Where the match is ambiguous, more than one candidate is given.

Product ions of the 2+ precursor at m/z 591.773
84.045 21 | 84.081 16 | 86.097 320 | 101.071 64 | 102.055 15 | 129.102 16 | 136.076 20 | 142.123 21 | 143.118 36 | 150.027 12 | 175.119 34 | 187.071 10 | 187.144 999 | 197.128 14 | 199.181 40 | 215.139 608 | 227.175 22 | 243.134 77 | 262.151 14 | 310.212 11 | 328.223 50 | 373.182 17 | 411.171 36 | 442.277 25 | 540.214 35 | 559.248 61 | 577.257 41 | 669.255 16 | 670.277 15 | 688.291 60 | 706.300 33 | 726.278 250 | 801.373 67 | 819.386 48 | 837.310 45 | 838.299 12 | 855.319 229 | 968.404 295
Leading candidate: TIQTM(+15.99)DQSDK (confidence 0.60)
Precursor neutral mass: 1181.531 Da
Peak identities: 187.144 (a2); 215.139 (b2); 86.097 (L/I immonium); 968.404 (y8); 101.071 (Q immonium); 688.291 (b6-H2O); 706.300 (b6); 84.045 (Q-NH3 immonium); 84.081 (K-NH3 immonium); 129.102 (y1-H2O); 197.128 (b2-H2O)

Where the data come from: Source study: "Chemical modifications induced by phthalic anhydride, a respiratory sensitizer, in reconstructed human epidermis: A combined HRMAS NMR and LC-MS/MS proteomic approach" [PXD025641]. The biological material was derived from Homo sapiens. Sample conditions: material: reconstructed human epidermis; treatment: phthalic anhydride (13C). enzyme=trypsin. Instrument for these spectra: Q Exactive HF.